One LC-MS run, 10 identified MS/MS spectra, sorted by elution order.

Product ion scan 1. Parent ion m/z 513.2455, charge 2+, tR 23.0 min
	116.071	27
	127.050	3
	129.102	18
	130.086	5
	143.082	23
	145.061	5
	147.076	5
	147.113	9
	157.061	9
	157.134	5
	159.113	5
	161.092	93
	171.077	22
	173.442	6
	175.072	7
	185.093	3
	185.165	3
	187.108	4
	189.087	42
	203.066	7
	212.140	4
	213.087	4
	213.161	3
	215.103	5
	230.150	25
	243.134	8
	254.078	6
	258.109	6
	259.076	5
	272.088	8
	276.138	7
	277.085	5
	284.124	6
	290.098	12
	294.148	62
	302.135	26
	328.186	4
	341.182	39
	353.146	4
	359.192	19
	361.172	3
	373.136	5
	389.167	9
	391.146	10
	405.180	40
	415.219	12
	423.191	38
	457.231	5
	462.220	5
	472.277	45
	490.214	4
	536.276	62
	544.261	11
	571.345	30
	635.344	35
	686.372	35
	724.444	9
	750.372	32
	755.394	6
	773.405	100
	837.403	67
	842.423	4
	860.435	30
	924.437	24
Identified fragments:
- y1, 147.113
- y2, 294.148
- y3, 423.191
- y4, 536.276
- y5, 635.344
- y6, 750.372
- y7, 837.403
- y8, 924.437
- b2, 189.087
- b4, 391.146
- b5, 490.214
- y1-H2O, 129.102
- y1-NH3, 130.086
- y2-CH4SO, 230.150
- y2-H2O, 276.138
- y3-CH4SO, 359.192
- y3-H2O, 405.180
- y4-CH4SO, 472.277
- y5-CH4SO, 571.345
- y6-CH4SO, 686.372
- y7-CH4SO, 773.405
- y8-CH4SO, 860.435
- b2-H2O, 171.077
- b3-H2O, 258.109
- b4-H2O, 373.136
- a2, 161.092
- a5, 462.220
- internal SS-CO, 147.076
- internal SS-H2O, 157.061
- internal SS, 175.072
- internal VI-CO, 185.165
- internal DV-CO, 187.108
- internal SD, 203.066
- internal VI, 213.161
- internal DV, 215.103
- internal IE, 243.134
- internal EM[+15.9949]-H2O, 259.076
- internal SSD-H2O, 272.088
- internal EM[+15.9949], 277.085
- internal SDV-H2O, 284.124
- internal SSD, 290.098
- internal SDV, 302.135
- internal DVI, 328.186
- internal SSDV, 389.167
- internal SDVI, 415.219
- internal DVIE, 457.231
ID: TSSDVIEM[+15.9949]K (confident)

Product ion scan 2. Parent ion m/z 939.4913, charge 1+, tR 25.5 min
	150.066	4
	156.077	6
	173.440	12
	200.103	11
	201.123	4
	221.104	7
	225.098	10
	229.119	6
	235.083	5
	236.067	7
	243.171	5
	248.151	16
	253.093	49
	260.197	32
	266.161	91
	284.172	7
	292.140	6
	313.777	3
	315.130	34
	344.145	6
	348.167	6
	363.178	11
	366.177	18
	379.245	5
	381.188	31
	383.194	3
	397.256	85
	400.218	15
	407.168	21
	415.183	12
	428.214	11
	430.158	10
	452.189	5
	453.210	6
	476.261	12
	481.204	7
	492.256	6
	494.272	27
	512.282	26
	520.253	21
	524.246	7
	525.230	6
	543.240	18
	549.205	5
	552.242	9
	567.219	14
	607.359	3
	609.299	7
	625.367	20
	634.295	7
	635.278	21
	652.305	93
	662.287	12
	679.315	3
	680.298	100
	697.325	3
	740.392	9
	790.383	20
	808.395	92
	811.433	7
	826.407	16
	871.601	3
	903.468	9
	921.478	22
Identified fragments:
- y2, 260.197
- y3, 397.256
- y4, 512.282
- y5, 625.367
- y6, 740.392
- y7, 811.433
- b3, 200.103
- b4, 315.130
- b5, 428.214
- b6, 543.240
- b7, 680.298
- b8, 808.395
- y3-H2O, 379.245
- y4-H2O, 494.272
- y5-H2O, 607.359
- b6-H2O, 525.230
- b7-H2O, 662.287
- b8-H2O, 790.383
- a5, 400.218
- a7, 652.305
- prec-H2O, 921.478
- internal DI-CO, 201.123
- internal DH-CO, 225.098
- internal DI, 229.119
- internal DH, 253.093
- internal HK, 266.161
- internal DID, 344.145
- internal IDH, 366.177
- internal DHK, 381.188
- internal ADID, 415.183
- internal DIDH, 481.204
ID: GAADIDHKL (confident)

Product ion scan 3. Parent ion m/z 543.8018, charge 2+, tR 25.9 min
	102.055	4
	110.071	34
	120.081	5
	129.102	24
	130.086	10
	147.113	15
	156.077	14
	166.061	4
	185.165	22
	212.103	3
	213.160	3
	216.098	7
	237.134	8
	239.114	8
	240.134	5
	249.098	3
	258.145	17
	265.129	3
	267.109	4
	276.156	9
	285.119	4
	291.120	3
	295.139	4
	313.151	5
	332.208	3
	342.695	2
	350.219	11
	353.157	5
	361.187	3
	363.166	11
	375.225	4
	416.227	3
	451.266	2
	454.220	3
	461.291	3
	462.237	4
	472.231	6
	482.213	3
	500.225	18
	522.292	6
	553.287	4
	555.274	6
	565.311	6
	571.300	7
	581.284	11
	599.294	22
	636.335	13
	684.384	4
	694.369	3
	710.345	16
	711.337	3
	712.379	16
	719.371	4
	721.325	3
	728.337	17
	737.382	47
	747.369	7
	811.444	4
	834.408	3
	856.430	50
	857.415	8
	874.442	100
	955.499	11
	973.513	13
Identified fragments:
- y1, 147.113
- y2, 276.156
- y6, 737.382
- y7, 874.442
- y8, 973.513
- b2, 213.160
- b3, 350.219
- b7, 811.444
- y1-H2O, 129.102
- y1-NH3, 130.086
- y2-H2O, 258.145
- y6-H2O, 719.371
- y7-H2O, 856.430
- y7-NH3, 857.415
- y8-H2O, 955.499
- b3-H2O, 332.208
- b8-NH3++, 462.237
- a2, 185.165
- internal VH, 237.134
- imm(E), 102.055
- imm(H), 110.071
- imm(F), 120.081
ID: LVHQVFSEK (confident)

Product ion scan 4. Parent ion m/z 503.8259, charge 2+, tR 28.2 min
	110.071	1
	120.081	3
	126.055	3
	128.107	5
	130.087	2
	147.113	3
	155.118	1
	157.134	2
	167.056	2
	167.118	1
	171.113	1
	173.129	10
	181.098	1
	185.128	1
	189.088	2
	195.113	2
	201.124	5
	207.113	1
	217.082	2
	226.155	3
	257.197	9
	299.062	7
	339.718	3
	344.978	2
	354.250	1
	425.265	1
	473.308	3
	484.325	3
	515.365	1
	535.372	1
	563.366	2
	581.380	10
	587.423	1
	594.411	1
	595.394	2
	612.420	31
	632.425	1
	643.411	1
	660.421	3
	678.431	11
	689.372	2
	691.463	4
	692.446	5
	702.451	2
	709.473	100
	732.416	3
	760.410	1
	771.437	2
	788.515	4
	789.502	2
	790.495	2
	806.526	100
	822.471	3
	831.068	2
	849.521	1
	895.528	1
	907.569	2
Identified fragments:
- y1, 147.113
- y4, 515.365
- y5, 612.420
- y6, 709.473
- y7, 806.526
- y8, 907.569
- b2, 201.124
- y1-NH3, 130.087
- y5-NH3, 595.394
- y6-NH3, 692.446
- y7-NH3, 789.502
- a2, 173.129
- internal PP-CO, 167.118
- internal PP, 195.113
- internal PPRLV, 563.366
- internal PPPRLV, 660.421
ID: VTPPPRLVK (confident)

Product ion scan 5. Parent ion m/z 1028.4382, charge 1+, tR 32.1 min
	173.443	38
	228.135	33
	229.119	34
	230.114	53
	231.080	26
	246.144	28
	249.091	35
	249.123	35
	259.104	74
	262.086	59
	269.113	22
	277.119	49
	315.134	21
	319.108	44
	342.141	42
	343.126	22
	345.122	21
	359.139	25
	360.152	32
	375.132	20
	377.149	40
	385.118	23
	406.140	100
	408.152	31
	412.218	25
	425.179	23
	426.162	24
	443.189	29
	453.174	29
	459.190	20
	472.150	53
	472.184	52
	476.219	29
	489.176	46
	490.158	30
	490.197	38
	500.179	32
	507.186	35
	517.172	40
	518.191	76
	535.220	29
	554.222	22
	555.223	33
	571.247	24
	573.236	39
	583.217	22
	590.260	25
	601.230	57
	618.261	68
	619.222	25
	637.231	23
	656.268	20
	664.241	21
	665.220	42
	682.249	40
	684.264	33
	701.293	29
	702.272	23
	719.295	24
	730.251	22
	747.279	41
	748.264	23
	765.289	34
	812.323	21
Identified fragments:
- y2, 246.144
- b2, 277.119
- b5, 535.220
- b6, 682.249
- y2-H2O, 228.135
- y4-H2O, 476.219
- y5-H2O, 590.260
- b5-NH3, 518.191
- b6-H2O, 664.241
- b6-NH3, 665.220
- b7-CH4SO, 719.295
- b7-H2O, 765.289
- a2, 249.123
ID: FESGNM[+15.9949]TQV (confident)

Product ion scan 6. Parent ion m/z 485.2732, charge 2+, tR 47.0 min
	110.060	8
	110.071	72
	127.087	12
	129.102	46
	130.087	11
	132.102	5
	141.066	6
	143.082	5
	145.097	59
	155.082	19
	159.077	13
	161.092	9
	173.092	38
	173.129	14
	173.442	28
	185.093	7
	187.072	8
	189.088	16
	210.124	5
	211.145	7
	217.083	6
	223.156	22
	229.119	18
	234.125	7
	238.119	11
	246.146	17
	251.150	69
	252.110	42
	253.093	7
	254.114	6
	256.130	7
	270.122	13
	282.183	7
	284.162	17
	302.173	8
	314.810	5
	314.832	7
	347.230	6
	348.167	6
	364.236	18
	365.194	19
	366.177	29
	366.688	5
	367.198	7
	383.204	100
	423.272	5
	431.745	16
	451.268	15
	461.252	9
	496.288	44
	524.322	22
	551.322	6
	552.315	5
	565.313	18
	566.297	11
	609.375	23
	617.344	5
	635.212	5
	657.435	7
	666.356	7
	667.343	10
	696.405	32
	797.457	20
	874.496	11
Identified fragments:
- y2, 246.146
- y3, 383.204
- y4, 496.288
- y5, 609.375
- y6, 696.405
- y7, 797.457
- b2, 173.092
- y2-NH3, 229.119
- y3-H2O, 365.194
- y3-NH3, 366.177
- b2-H2O, 155.082
- b3-H2O, 256.130
- a2, 145.097
- internal TS-CO, 161.092
- internal TS, 189.088
- internal IH-CO, 223.156
- internal IH, 251.150
- internal TSI-H2O, 284.162
- internal TSI, 302.173
- internal IIH, 364.236
- internal SIIH, 451.268
- imm(H), 110.071
ID: ATTSIIHLN (confident)

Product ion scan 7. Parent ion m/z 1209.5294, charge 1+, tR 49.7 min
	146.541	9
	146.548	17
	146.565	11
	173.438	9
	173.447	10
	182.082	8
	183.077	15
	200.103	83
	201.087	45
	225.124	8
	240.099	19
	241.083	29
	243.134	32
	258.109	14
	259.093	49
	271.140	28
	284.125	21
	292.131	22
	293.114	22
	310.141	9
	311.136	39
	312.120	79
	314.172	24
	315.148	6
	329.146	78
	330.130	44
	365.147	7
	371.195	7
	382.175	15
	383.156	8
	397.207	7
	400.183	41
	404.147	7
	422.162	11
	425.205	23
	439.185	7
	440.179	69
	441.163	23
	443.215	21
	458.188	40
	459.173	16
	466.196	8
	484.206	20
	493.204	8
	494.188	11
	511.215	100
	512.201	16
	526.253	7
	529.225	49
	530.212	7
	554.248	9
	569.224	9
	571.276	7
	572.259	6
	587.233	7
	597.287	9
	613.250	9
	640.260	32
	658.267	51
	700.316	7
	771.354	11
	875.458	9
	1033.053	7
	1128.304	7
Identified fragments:
- y1, 182.082
- y2, 310.141
- y3, 439.185
- b2, 259.093
- b3, 330.130
- b4, 458.188
- b5, 529.225
- b6, 658.267
- b7, 771.354
- y2-H2O, 292.131
- b5-H2O, 511.215
- b5-NH3, 512.201
- b6-H2O, 640.260
- internal AQA, 271.140
- internal EAQ-H2O, 311.136
- internal AEI, 314.172
- internal EAQ, 329.146
- internal IEQ, 371.195
- internal EAQA, 400.183
- internal AEIE, 443.215
ID: EEAQAEIEQY (confident)

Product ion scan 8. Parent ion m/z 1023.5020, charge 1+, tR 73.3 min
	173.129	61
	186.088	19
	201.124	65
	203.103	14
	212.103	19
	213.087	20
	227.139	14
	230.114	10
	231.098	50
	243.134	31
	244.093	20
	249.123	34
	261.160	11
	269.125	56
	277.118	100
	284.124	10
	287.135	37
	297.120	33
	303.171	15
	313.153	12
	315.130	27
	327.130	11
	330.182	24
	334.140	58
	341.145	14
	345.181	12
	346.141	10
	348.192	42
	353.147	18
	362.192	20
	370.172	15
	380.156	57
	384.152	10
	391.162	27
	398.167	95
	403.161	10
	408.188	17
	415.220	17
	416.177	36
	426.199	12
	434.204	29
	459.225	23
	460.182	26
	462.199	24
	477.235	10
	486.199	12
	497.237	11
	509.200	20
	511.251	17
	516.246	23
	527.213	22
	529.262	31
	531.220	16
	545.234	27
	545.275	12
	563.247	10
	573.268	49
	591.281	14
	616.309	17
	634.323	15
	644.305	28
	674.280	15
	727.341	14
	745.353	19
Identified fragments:
- y3, 362.192
- b2, 201.124
- b3, 348.192
- b4, 477.235
- b6, 591.281
- y2-H2O, 243.134
- y4-H2O, 415.220
- y6-H2O, 529.262
- b5-H2O, 516.246
- b6-H2O, 573.268
- b7-H2O, 644.305
- b8-H2O, 745.353
- a2, 173.129
- internal GGA, 186.088
- internal GAT-H2O, 212.103
- internal GAT, 230.114
- internal EGG, 244.093
- internal GGAT, 287.135
- internal EGGA, 315.130
- internal FEG, 334.140
- internal FEGG, 391.162
ID: SIFEGGATEL (confident)

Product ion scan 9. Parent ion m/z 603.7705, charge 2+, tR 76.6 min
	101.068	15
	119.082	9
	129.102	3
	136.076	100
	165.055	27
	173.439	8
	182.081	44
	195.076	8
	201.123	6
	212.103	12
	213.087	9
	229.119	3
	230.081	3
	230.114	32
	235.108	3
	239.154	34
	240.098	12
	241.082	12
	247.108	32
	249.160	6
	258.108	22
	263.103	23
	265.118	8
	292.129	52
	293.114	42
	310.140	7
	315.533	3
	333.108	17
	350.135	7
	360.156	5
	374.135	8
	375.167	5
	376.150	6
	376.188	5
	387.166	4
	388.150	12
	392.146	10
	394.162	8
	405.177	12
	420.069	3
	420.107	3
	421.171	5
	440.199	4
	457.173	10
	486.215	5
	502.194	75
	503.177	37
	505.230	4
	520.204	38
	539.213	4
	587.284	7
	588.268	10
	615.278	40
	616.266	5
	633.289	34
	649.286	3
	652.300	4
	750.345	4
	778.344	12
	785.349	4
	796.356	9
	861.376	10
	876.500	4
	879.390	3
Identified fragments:
- y1, 182.081
- y2, 310.140
- b2, 258.108
- b3, 405.177
- b4, 520.204
- b5, 633.289
- b6, 796.356
- y2-H2O, 292.129
- y2-NH3, 293.114
- y3-NH3, 394.162
- b2-H2O, 240.098
- b2-NH3, 241.082
- b3-H2O, 387.166
- b3-NH3, 388.150
- b4-H2O, 502.194
- b4-NH3, 503.177
- b5-H2O, 615.278
- b5-NH3, 616.266
- b6-H2O, 778.344
- b7-H2O, 879.390
- a2, 230.114
- internal DI-CO, 201.123
- internal DI, 229.119
- internal FD-CO, 235.108
- internal YT-H2O, 247.108
- internal FD, 263.103
- internal YT, 265.118
- internal EFD-H2O, 374.135
- internal FDI, 376.188
- internal EFD, 392.146
- internal EFDI, 505.230
- imm(Y), 136.076
ID: QEFDIYTQY (confident)

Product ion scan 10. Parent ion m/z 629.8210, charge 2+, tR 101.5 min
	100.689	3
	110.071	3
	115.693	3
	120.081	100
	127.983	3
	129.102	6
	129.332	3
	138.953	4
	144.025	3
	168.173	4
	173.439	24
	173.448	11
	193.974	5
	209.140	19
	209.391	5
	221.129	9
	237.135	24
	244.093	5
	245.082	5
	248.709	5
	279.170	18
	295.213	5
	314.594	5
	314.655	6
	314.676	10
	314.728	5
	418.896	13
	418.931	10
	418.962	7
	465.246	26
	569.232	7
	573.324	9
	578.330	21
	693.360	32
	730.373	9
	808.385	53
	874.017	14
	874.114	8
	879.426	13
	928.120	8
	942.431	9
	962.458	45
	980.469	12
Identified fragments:
- y2, 279.170
- b2, 237.135
- b4, 465.246
- b5, 578.330
- b6, 693.360
- b7, 808.385
- b8, 879.426
- b9, 980.469
- b9-H2O, 962.458
- a2, 209.140
- imm(H), 110.071
- imm(F), 120.081
ID: HVIDLDDATFL (confident)

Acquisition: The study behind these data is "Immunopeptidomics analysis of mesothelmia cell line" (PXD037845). The biological source of the sample is Homo sapiens. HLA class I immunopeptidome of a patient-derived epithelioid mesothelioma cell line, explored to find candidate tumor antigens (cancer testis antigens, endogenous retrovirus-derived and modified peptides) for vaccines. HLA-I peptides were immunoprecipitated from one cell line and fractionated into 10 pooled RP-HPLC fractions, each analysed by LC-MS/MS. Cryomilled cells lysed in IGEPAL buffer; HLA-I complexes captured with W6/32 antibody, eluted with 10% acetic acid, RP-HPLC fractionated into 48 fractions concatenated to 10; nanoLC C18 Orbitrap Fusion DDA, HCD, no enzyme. Protease treatment was omitted before the peptides were measured. Acquired on Orbitrap Fusion.